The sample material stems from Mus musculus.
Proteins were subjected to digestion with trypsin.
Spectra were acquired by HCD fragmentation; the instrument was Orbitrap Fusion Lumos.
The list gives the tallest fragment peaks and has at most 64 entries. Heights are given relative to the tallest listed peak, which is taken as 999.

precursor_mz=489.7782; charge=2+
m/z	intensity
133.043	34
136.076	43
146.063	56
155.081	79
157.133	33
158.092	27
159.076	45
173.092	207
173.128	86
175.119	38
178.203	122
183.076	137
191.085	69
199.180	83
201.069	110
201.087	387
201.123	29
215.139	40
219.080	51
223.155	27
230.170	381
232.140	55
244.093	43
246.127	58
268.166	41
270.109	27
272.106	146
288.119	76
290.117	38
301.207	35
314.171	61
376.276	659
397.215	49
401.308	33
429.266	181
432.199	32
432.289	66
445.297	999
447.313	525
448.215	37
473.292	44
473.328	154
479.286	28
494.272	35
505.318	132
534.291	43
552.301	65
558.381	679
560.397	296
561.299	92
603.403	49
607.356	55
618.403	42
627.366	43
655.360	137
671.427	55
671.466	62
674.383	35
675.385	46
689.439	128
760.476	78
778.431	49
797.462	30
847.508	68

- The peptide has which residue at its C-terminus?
  K, that is, lysine.

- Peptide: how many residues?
  Residues: 7.

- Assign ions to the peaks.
  376.276: y1
447.313: y2
560.397: y3
689.439: y4
760.476: y5
847.508: y6
219.080: b2
290.117: b3
671.427: y4-H2O
201.069: b2-H2O
272.106: b3-H2O
191.085: a2
270.109: internal-SAE-H2O
288.119: internal-SAE
314.171: internal-AEL
230.170: cleaved tag

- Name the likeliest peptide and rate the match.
  MSAELAK[TMT6plex] (confident, 99%)

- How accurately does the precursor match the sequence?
  The deviation from the calculated m/z of 489.7782 is 0.0 ppm.

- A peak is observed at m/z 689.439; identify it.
  The peak at m/z 689.439 is assigned to y4, which represents the last 4 residues (ELAK), charge 1+.

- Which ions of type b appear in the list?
  b2 and b3.